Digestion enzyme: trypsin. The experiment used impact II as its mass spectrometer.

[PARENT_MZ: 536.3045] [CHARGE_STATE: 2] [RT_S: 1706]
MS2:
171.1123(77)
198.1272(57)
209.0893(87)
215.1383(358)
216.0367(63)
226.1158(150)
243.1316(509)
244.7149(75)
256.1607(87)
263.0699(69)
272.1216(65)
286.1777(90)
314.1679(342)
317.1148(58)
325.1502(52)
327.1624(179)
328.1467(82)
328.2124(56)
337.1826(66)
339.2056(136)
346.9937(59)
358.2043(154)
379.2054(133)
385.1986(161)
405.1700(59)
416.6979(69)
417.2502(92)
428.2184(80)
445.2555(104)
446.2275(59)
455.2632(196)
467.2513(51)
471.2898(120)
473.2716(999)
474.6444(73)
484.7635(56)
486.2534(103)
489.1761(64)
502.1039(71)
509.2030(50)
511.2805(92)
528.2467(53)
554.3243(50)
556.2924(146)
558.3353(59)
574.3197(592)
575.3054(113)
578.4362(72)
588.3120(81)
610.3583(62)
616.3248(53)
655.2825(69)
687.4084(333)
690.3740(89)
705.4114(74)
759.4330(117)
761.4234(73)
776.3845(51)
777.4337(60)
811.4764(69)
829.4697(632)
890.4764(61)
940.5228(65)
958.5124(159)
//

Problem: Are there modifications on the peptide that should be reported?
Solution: Modifications to report: none.

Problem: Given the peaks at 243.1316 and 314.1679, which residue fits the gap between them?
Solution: The distance between the peaks is 71.0363, which fits the residue mass of alanine (A), 71.0371.

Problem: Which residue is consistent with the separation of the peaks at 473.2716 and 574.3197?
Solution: The step is 101.0481; threonine (T) has residue mass 101.0477 and matches it.

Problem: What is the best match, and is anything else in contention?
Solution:
- LEAAITPQTK (confidence 0.99)

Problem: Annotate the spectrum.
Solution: 215.1383 is a2; 226.1158 is int PQ; 243.1316 is b2; 272.1216 is int EAA; 286.1777 is a3; 314.1679 is b3; 327.1624 is int TPQ; 358.2043 is y3-18; 455.2632 is y4-18; 473.2716 is y4; 574.3197 is y5; 829.4697 is y8; 958.5124 is y9

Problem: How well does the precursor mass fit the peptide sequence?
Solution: Error -2.5 ppm vs. calculated m/z 536.3059.